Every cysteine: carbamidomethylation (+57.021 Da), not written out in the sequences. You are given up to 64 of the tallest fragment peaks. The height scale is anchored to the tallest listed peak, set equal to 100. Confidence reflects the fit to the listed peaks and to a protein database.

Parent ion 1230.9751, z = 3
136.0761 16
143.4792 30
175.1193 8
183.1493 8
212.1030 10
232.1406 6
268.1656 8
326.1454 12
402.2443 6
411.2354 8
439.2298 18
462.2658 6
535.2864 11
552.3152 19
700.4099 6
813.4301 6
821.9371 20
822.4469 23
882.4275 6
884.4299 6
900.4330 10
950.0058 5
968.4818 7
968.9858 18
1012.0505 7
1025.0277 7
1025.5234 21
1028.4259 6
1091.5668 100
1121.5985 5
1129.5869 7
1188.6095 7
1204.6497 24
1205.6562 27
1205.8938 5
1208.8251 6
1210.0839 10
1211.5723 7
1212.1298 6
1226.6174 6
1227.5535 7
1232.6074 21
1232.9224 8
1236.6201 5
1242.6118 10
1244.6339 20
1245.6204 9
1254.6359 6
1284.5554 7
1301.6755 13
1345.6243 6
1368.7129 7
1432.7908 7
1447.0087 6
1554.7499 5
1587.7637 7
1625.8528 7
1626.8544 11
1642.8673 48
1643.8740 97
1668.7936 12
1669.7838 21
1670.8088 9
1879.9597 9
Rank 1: YFNPIGAHPSGLIGEDPLGIPNNLLPYMAQVAVGR
Certainty: 90%
Close rivals: none found
Chemical formula: C169H260N44O47S | Error: +0.2 ppm | Share of listed intensity explained: 48% | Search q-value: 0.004 | Residues the ladder does not order: Y1-H8, P9-L12, I13-D16, P17-G19, P21-L24, P26-M28, A29-V31, A32-V33
Fragment matches: 136.08 immonium Y | 175.12 y_1 | 232.14 y_2 | 268.17 int PIG | 326.15 int PNN | 402.24 y_4 | 439.23 int IPNN | 552.32 int PNNLL | 700.41 y_7 | 813.43 y_15-NH3²⁺ | 821.94 y_15²⁺ | 882.43 b_8-H2O | 900.43 b_8 | 968.48 b_19²⁺ | 1012.05 y_19²⁺ | 1025.03 b_20²⁺ | 1091.57 y_10 | 1204.65 y_11 | 1205.66 y_11+i | 1236.62 b_12-H2O | 1254.64 b_12 | 1625.85 y_15-NH3 | 1626.85 y_15-NH3+i | 1642.87 y_15 | 1668.79 b_16 | 1669.78 b_16+i

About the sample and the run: Proteolysis was carried out with trypsin. Recorded on Orbitrap Ascend.